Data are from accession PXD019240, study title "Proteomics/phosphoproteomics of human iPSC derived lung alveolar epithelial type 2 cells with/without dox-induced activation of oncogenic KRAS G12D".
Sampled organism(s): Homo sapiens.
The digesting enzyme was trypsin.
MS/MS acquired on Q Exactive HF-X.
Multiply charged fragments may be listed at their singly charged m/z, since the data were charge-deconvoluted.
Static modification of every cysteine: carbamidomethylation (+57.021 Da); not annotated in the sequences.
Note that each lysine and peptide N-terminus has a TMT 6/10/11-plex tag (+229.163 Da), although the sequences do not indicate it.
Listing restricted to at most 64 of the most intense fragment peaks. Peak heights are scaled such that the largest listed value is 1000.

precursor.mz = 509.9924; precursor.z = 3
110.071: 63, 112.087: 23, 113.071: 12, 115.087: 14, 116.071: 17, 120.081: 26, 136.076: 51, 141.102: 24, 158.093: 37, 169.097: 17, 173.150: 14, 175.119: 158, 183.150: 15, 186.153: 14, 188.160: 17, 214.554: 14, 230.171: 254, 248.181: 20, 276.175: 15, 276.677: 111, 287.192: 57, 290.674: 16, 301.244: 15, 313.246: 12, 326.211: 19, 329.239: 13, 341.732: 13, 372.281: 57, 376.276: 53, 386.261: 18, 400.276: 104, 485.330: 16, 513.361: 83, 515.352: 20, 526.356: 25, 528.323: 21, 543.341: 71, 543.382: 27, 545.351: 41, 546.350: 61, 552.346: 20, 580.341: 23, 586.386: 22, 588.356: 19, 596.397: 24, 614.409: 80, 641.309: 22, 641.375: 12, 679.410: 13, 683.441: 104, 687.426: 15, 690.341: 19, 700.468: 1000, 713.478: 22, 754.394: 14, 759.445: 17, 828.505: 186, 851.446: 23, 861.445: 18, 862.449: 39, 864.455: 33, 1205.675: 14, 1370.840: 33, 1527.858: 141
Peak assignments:
175.119 → y(1)
700.468 → y(4)
287.192 → b(1)
400.276 → b(2)
513.361 → b(3)
614.409 → b(4)
713.478 → b(5)
828.505 → b(6)
158.093 → y(1)-NH3
515.352 → y(2)-NH3
586.386 → y(3)-NH3
683.441 → y(4)-NH3
596.397 → b(4)-H2O
372.281 → a(2)
141.102 → internal-PA-CO
169.097 → internal-PA
526.356 → internal-PAK
112.087 → immonium R-NH3
230.171 → intact tag
Likeliest peptide: GLLTVDPAKR
Certainty: almost certain, 99%
Theoretical neutral mass: 1526.9550 Da
Mass error: +0.2 ppm
Organism: Homo sapiens
Measured neutral mass: 1526.955 Da